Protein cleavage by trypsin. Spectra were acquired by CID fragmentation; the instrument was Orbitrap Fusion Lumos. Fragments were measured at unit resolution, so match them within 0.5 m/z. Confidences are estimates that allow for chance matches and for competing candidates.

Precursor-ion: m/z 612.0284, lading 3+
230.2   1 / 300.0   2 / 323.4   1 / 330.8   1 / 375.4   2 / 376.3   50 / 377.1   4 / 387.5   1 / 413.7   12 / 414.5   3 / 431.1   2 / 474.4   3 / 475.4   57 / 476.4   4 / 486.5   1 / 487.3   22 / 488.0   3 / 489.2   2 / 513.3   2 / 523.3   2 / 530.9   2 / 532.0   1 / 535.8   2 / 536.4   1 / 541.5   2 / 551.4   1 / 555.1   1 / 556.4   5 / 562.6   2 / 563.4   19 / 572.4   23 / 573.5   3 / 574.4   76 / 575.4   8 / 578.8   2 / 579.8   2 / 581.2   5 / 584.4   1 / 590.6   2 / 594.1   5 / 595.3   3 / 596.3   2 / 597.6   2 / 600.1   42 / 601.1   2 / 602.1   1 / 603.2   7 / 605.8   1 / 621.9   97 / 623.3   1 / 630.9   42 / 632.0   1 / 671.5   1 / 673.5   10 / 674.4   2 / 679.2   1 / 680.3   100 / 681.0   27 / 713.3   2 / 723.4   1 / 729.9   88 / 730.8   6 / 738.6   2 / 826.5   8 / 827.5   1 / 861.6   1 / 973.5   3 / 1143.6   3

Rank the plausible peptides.
(+229.16)-EEPQLFSTVVVK(+229.16)
Chance of being right: 99%
Runners-up: none in contention

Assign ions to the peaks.
376.3 y1; 475.4 y2; 574.4 y3; 673.5 y4; 861.6 y6; 738.6 y11(2+); 713.3 b4; 826.5 b5; 413.7 b5(2+); 973.5 b6; 487.3 b6(2+); 530.9 b7(2+); 581.2 b8(2+); 630.9 b9(2+); 680.3 b10(2+); 729.9 b11(2+); 556.4 y3-H2O; 1143.6 b8-H2O; 572.4 b8-H2O(2+); 621.9 b9-H2O(2+); 377.1 y1+i; 476.4 y2+i; 575.4 y3+i; 674.4 y4+i; 827.5 b5+i